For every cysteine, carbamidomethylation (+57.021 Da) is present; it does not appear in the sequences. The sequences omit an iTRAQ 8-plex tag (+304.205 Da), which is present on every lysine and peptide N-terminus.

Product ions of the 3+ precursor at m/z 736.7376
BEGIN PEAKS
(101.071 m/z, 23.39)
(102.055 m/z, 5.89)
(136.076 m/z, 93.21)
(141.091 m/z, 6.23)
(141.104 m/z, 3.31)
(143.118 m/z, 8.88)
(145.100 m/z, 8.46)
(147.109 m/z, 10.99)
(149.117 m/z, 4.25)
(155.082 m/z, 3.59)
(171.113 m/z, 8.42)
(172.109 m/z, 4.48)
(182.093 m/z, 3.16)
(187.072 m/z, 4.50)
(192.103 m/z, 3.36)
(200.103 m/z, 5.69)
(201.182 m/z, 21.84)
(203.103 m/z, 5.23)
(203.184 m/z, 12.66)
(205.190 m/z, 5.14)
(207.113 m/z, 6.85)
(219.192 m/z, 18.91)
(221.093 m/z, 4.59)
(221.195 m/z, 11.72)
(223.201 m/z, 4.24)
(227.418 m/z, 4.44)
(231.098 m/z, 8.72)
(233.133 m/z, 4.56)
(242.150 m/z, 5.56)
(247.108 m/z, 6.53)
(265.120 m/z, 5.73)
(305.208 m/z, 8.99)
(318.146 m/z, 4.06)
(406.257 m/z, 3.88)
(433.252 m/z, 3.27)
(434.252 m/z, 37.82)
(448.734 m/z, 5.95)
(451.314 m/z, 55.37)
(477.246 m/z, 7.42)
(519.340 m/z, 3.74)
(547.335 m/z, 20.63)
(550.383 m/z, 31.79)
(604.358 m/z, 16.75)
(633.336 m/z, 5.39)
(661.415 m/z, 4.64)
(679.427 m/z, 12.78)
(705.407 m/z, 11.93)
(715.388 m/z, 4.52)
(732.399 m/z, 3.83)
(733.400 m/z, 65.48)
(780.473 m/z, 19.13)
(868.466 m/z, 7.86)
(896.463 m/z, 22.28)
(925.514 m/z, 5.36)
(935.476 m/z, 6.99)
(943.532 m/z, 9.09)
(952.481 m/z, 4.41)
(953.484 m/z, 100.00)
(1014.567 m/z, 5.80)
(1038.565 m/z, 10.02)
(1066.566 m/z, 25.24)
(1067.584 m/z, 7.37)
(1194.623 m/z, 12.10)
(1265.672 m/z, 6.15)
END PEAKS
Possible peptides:
1. ELGEYGLQAYTEVK | 99%
PTMs: only the fixed ones; Monoisotopic mass: 2207.1935 Da; Explained intensity: 77%; Bond coverage: 13 of 13; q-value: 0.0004; Protein's organism: Capra hircus; Order not shown by the fragments: none
Interpreted peaks:
- 101.071: immonium Q
- 102.055: immonium E
- 136.076: immonium Y
- 143.118: int LG-CO
- 171.113: int LG
- 172.109: int QA-CO
- 187.072: int GE
- 200.103: int QA
- 203.103: int TE-CO
- 221.093: int YG
- 231.098: int TE
- 242.150: int LQ
- 406.257: a1
- 434.252: b1
- 451.314: y1
- 519.340: a2
- 547.335: b2
- 550.383: y2
- 604.358: b3
- 661.415: y3-H2O
- 679.427: y3
- 705.407: a4
- 715.388: b4-H2O
- 733.400: b4
- 780.473: y4
- 868.466: a5
- 896.463: b5
- 935.476: b6-H2O
- 943.532: y5
- 953.484: b6
- 1014.567: y6
- 1038.565: a7
- 1066.566: b7
- 1194.623: b8
- 1265.672: b9

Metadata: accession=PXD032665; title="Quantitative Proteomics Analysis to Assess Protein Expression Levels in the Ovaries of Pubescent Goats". Sample origin: Capra hircus. Digestion of the proteins employed trypsin. For these measurements the instrument was Q Exactive HF.